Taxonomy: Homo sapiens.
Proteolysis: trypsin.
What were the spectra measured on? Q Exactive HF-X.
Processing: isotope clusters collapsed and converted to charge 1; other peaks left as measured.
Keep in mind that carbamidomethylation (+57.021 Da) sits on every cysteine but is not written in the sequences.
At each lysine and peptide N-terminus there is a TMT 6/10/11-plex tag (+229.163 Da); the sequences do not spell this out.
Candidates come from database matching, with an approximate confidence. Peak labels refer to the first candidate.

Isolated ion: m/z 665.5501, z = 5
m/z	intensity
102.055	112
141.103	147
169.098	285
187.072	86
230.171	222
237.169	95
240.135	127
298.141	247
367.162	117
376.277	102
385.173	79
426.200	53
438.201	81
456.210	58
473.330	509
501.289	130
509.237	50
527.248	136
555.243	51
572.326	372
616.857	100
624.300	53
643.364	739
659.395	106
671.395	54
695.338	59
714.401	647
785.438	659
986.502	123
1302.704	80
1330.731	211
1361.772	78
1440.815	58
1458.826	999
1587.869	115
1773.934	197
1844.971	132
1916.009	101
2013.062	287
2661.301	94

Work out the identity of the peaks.
376.28 = y1, 473.33 = y2, 237.17 = y2^2, 659.40 = y4, 1361.77 = y8, 1458.83 = y9, 1587.87 = y10, 1773.93 = y12, 1844.97 = y13, 1916.01 = y14, 2013.06 = y15, 501.29 = b3, 572.33 = b4, 643.36 = b5, 714.40 = b6, 785.44 = b7, 1440.82 = y9-H2O, 141.10 = internal AP-CO, 169.10 = internal AP, 187.07 = internal GE, 240.14 = internal AAP, 298.14 = internal PAE, 385.17 = internal PAES, 426.20 = internal PAAGE, 456.21 = internal PAESA, 527.25 = internal PAESAA, 555.24 = internal PAAGEE, 671.40 = internal EPSK, 102.06 = immonium E, 230.17 = intact tag

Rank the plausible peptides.
AAEAAAAPAESAAPAAGEEPSKEEGEPK (confidence 0.99)

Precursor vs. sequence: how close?
The calculated m/z equals 665.5500; accordingly, the error equals +0.1 ppm.

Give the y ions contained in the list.
y1, y2, y4, y8, y9, y10, y12, y13, y14 and y15.

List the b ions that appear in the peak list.
b3, b4, b5, b6 and b7.